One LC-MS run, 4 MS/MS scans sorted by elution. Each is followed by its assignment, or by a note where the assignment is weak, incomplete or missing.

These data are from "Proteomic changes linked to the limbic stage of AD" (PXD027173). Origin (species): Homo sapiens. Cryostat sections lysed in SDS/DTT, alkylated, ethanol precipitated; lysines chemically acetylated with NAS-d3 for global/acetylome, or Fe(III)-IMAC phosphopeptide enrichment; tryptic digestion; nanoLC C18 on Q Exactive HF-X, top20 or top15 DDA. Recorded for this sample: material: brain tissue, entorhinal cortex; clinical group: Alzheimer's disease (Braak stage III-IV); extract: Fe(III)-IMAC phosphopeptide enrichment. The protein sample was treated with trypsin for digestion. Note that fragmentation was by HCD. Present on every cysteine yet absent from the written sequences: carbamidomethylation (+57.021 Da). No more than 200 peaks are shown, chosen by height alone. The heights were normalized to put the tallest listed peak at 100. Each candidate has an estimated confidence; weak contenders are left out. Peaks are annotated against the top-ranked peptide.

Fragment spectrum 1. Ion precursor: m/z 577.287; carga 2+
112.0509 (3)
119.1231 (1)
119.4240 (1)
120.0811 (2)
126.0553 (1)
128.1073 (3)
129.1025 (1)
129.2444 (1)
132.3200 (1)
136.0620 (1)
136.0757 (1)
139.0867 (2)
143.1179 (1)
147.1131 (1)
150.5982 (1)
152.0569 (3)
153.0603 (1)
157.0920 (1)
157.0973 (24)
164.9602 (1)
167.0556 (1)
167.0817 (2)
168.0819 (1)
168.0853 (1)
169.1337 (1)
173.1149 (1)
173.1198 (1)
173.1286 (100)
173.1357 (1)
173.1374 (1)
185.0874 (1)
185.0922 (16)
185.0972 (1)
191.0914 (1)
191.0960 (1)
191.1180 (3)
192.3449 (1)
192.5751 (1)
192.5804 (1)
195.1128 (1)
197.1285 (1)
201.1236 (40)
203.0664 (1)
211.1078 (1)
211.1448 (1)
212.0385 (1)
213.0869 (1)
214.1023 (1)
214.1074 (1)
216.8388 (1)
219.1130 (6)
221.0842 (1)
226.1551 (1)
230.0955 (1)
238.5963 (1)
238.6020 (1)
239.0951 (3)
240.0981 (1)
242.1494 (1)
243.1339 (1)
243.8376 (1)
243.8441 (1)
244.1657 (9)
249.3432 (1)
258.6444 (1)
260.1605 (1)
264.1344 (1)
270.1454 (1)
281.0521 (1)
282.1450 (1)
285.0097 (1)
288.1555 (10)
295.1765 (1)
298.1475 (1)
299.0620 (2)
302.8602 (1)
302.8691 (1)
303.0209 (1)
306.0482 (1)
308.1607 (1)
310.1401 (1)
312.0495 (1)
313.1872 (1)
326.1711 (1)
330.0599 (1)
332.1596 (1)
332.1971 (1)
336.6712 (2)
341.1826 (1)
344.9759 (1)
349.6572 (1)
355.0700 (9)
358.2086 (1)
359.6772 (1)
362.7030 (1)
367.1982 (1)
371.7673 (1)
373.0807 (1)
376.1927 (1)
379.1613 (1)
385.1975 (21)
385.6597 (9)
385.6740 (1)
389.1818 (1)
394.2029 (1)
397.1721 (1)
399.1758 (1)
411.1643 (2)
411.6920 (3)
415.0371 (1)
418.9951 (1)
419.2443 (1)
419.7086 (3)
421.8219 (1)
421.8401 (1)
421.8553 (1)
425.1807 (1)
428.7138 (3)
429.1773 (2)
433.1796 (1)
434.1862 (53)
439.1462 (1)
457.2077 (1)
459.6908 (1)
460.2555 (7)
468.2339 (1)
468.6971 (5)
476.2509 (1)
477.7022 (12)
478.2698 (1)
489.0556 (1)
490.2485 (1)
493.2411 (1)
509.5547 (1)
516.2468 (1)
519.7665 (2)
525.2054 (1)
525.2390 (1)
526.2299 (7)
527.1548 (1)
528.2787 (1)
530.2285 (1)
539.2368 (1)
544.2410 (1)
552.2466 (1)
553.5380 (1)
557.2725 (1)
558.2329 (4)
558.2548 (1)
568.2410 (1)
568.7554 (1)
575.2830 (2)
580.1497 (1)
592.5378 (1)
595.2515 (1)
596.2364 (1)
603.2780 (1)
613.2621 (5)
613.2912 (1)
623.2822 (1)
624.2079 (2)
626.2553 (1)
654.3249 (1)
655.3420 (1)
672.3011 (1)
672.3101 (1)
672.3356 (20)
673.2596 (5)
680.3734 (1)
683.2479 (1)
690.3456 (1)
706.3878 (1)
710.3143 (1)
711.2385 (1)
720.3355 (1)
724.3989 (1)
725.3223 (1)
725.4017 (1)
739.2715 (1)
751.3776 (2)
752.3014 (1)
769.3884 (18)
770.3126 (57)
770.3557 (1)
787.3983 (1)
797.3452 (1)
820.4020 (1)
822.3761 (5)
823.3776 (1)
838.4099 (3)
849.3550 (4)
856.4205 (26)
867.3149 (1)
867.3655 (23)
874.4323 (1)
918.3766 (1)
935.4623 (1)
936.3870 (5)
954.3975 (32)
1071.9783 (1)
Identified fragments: y1 = 147.1131 | y3 = 358.2086 | y4 = 525.2054 | y5 = 626.2553 | y6 = 725.3223 | y7 = 822.3761 | y7(2+) = 411.6920 | y8 = 935.4623 | y8(2+) = 468.2339 | b2 = 219.1130 | b3 = 332.1971 | y1-H2O = 129.1025 | y3-NH3 = 341.1826 | y5-H3PO4 = 528.2787 | y7-H3PO4 = 724.3989 | y7-H3PO4(2+) = 362.7030 | y8-H3PO4(2+) = 419.2443 | a2 = 191.1180 | imm. F = 120.0811 | y7-H3PO4 13C = 725.4017 | y7 13C = 823.3776
Peptide: AFLPVTS[+79.9663]PNK
ID confidence: 45%
Other possibilities: AFLPVT[+79.9663]SPNK (5%); AFLPVTS[+79.9663]NPK (5%); anything else (45%)

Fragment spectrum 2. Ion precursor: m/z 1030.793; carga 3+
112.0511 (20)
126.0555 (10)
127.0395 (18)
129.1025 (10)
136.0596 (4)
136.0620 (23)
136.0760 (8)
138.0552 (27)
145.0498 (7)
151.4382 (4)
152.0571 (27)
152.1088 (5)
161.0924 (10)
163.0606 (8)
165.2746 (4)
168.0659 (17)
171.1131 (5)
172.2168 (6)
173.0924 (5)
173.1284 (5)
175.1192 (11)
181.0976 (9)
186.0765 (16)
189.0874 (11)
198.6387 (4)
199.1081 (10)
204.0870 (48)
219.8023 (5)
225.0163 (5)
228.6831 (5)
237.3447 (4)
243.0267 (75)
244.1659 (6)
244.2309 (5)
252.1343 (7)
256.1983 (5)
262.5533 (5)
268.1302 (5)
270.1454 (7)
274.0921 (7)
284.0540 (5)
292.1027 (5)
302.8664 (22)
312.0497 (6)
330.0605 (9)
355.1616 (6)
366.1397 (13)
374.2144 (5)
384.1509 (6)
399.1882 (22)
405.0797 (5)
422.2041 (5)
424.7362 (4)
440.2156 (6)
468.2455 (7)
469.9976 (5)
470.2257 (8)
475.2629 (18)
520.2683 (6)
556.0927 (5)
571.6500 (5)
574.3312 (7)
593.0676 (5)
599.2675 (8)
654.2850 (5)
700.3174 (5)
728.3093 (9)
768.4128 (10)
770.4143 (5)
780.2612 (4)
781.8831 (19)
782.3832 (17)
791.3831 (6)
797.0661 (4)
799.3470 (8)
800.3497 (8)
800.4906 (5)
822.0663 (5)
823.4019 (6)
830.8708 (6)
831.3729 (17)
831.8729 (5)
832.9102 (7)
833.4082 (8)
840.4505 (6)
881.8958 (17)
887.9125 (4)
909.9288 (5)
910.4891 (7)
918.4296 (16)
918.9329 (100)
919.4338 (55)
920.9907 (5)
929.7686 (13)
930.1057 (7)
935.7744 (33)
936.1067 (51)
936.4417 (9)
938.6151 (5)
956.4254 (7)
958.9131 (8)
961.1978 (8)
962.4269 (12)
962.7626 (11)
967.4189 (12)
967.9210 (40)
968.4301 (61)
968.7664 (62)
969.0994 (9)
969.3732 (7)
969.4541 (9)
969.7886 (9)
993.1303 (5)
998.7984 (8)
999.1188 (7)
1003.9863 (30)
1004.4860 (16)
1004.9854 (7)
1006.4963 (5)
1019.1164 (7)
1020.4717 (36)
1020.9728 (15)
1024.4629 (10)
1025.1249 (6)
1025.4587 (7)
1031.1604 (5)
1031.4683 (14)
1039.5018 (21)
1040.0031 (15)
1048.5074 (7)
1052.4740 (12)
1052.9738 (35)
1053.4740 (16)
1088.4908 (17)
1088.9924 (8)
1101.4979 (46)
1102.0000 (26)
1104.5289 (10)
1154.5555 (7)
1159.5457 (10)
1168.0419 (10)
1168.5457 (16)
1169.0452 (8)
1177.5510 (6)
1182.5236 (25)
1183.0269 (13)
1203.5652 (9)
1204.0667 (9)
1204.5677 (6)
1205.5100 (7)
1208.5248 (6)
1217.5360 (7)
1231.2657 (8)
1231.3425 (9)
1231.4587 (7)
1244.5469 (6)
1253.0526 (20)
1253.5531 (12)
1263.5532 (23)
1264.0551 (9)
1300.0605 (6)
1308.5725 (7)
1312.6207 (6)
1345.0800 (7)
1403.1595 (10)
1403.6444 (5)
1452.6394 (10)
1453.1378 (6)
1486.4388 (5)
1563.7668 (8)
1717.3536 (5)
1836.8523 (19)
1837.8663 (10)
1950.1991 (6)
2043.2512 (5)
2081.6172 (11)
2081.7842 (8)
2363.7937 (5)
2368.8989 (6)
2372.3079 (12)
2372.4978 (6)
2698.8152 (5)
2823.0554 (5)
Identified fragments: y1 = 175.1192 | y3 = 374.2144 | y4 = 475.2629 | y5 = 574.3312 | y7 = 768.4128 | y9 = 910.4891 | y10(2+) = 520.2683 | y11 = 1154.5555 | y15(2+) = 830.8708 | y18(2+) = 967.4189 | y20(2+) = 1052.4740 | b2 = 189.0874 | y15-H3PO4(2+) = 781.8831 | y18-H3PO4(2+) = 918.4296 | y18-NH3(2+) = 958.9131 | y23-H3PO4(2+) = 1168.0419 | y23-NH3(2+) = 1208.5248 | y24-H3PO4(2+) = 1203.5652 | b3-H2O = 268.1302 | b5-H2O = 440.2156 | a2 = 161.0924 | precursor-NH3(3+) = 1025.1249 | y15-H3PO4(2+) 13C = 782.3832 | precursor-NH3(3+) 13C = 1025.4587 | y23-H3PO4(2+) 13C = 1168.5457 | y23-H3PO4(2+) 13C2 = 1169.0452 | y24-H3PO4(2+) 13C = 1204.0667 | y24-H3PO4(2+) 13C2 = 1204.5677
Peptide: STPTAEAEEAGIGDTPS[+79.9663]LEDEAAGHVTQAR
ID confidence: 90%
Molecular formula: C123H197N36O55P | From protein: Isoform Tau-B of Microtubule-associated protein tau (MAPT, P10636-4) | Species: Homo sapiens

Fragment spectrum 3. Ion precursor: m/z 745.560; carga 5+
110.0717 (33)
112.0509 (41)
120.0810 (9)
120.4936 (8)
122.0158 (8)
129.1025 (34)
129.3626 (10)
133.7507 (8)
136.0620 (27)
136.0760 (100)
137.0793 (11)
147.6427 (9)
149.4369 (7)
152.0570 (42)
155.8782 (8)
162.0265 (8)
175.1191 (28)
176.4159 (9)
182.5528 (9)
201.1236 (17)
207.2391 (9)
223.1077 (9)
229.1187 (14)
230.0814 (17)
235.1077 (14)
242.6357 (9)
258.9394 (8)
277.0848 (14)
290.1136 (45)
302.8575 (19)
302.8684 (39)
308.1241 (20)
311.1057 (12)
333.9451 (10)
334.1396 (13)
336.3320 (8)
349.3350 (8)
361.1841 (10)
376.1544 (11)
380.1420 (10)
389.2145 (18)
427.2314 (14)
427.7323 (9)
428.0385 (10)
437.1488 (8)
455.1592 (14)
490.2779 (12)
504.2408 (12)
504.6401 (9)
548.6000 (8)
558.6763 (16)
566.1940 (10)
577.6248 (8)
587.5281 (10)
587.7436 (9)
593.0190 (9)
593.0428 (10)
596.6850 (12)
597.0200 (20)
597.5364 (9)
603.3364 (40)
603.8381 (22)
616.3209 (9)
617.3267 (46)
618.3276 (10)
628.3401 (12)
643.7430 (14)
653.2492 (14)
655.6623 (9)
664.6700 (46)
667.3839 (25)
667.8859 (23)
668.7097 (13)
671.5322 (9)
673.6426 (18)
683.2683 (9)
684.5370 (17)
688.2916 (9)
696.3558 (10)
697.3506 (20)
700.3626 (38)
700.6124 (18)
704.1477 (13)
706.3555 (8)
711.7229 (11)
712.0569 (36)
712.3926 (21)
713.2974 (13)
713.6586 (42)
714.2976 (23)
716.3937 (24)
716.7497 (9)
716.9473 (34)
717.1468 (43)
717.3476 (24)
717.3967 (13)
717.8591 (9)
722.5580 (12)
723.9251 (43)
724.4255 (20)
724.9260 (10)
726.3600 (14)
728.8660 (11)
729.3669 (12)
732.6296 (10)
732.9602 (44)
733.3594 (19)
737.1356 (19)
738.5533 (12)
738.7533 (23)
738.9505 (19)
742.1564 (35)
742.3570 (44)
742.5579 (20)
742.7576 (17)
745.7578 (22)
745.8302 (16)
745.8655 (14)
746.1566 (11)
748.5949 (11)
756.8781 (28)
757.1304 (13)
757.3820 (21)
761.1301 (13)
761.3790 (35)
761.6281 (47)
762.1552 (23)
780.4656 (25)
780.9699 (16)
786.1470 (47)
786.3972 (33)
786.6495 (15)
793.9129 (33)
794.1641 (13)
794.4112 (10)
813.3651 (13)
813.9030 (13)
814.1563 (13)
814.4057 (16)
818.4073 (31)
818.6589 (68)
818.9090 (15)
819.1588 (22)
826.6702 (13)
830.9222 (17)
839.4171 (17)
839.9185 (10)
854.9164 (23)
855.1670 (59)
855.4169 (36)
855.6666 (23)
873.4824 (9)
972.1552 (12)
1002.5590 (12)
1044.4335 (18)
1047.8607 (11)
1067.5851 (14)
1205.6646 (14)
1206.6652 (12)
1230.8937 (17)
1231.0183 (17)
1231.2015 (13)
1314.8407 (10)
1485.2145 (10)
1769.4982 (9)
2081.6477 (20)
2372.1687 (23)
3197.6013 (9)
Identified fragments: y1 = 175.1191 | y3 = 389.2145 | y4 = 504.2408 | y5 = 617.3267 | y6 = 716.3937 | y7(2+) = 427.2314 | y11 = 1205.6646 | y11(2+) = 603.3364 | y12(2+) = 667.3839 | y13(2+) = 723.9251 | y14(2+) = 780.4656 | y16(3+) = 596.6850 | y18(2+) = 1002.5590 | y18(3+) = 668.7097 | y19(3+) = 711.7229 | y30(5+) = 716.7497 | b3 = 308.1241 | b4 = 455.1592 | b6 = 683.2683 | b3-H2O = 290.1136 | b4-H2O = 437.1488 | b5-H2O = 566.1940 | precursor-NH3(5+) = 742.1564 | M[+15.9949]EV internal = 376.1544 | PGVVH internal = 490.2779 | imm. H = 110.0717 | imm. Y = 136.0760 | imm. Y 13C = 137.0793 | y7(2+) 13C = 427.7323 | y16(3+) 13C = 597.0200 | y11(2+) 13C = 603.8381 | y5 13C = 618.3276 | y12(2+) 13C = 667.8859 | y30(5+) 13C = 716.9473 | y30(5+) 13C2 = 717.1468 | y30(5+) 13C3 = 717.3476 | y13(2+) 13C = 724.4255 | y13(2+) 13C2 = 724.9260 | precursor-NH3(5+) 13C = 742.3570 | precursor-NH3(5+) 13C2 = 742.5579 | precursor-NH3(5+) 13C3 = 742.7576 | y14(2+) 13C = 780.9699 | y11 13C = 1206.6652
Peptide: GSYM[+15.9949]EVEDNRS[+79.9663]QVETDDLILKPGVVHVIDVDR
ID confidence: 80%
Other possibilities: anything else (20%)

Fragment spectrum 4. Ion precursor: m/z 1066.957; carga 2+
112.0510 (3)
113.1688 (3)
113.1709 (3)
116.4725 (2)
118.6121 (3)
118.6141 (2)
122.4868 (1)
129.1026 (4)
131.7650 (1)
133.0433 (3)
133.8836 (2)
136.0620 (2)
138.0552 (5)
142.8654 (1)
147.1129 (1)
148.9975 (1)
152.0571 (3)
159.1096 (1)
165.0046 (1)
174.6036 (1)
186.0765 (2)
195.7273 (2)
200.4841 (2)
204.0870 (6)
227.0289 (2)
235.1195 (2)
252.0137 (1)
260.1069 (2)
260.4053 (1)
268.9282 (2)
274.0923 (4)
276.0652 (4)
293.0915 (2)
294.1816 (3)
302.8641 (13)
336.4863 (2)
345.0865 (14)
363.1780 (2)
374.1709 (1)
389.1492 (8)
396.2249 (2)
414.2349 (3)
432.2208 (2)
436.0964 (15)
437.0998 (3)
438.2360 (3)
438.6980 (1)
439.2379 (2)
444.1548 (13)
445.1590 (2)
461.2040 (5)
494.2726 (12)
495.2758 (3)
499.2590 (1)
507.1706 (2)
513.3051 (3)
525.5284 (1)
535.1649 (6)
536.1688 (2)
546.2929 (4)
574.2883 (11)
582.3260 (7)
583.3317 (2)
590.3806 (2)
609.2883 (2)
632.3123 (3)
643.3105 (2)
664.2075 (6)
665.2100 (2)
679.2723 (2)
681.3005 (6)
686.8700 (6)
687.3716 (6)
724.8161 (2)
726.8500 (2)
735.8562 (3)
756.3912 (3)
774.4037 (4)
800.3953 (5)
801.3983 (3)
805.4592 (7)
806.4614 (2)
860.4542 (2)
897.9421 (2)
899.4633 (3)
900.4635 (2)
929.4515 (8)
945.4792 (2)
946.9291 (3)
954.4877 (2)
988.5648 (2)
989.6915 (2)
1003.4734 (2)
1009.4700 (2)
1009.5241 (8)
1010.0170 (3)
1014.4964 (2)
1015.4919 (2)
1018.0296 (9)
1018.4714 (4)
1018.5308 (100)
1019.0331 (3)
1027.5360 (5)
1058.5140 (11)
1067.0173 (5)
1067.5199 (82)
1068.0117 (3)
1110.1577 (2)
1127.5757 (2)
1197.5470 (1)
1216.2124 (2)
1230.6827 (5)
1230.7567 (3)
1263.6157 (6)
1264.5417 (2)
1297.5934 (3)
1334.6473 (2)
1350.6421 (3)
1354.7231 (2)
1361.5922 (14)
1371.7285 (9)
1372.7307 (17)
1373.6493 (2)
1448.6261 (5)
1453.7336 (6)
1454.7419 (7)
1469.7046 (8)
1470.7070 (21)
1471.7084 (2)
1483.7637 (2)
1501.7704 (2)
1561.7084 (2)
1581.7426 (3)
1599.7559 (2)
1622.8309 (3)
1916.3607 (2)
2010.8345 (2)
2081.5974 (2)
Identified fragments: y4 = 494.2726 | y7 = 805.4592 | y13 = 1469.7046 | b2 = 276.0652 | b3 = 436.0964 | b4 = 535.1649 | b5 = 664.2075 | y10-NH3 = 1197.5470 | y13-H3PO4 = 1371.7285 | y13-NH3(2+) = 726.8500 | a4 = 507.1706 | imm. C(cam) = 133.0433 | b3 13C = 437.0998 | y4 13C = 495.2758 | b4 13C = 536.1688 | b5 13C = 665.2100 | y7 13C = 806.4614
Peptide: DCCVEPGTELS[+79.9663]PTLPHQL
ID confidence: 85%
Other possibilities: anything else (15%)
Molecular formula: C86H138N23O34PS2 | From protein: Calcium/calmodulin-dependent protein kinase type 1 (CAMK1, Q14012) | Species: Homo sapiens